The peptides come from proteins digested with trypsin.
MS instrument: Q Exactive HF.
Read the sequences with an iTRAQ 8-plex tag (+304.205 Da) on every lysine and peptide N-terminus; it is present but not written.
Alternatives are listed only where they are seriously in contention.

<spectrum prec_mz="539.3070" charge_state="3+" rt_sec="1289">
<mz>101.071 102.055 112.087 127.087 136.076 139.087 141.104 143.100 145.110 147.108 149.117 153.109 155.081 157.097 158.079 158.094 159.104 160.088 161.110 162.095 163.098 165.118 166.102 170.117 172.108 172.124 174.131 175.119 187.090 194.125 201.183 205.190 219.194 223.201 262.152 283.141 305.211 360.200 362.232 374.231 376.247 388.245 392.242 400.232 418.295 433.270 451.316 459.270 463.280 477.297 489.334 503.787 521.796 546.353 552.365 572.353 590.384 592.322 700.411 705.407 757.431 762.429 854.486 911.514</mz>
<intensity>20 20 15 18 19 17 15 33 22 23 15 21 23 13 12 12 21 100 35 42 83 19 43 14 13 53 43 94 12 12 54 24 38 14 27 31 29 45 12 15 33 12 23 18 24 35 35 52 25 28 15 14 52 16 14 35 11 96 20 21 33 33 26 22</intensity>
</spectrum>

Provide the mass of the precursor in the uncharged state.
A neutral mass of 1614.899 Da follows from (m/z − 1.00728) × 3.

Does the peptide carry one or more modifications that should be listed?
No, none.

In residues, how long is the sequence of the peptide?
13 residues long.

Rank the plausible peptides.
- SAELGPGQLVGQR (prob. 99%)

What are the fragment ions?
- 101.071: Imm-Q
- 102.055: Imm-E
- 112.087: Imm-R-NH3
- 158.094: y_1-NH3
- 175.119: y_1
- 283.141: internal PGQ
- 305.211: tag ion
- 360.200: y_3
- 392.242: b_1
- 459.270: y_4
- 463.280: b_2
- 572.353: y_5
- 592.322: b_3
- 700.411: y_6
- 705.407: b_4
- 757.431: y_7
- 762.429: b_5
- 854.486: y_8
- 911.514: y_9

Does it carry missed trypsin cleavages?
None.

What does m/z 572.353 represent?
m/z 572.353 corresponds to y_5, i.e. the last 5 residues (LVGQR), charge 1+.

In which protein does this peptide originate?
Rho GTPase activating protein 4 (A0A3Q1F586), residues 189 to 201.

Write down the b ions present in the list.
b1, b2, b3, b4 and b5.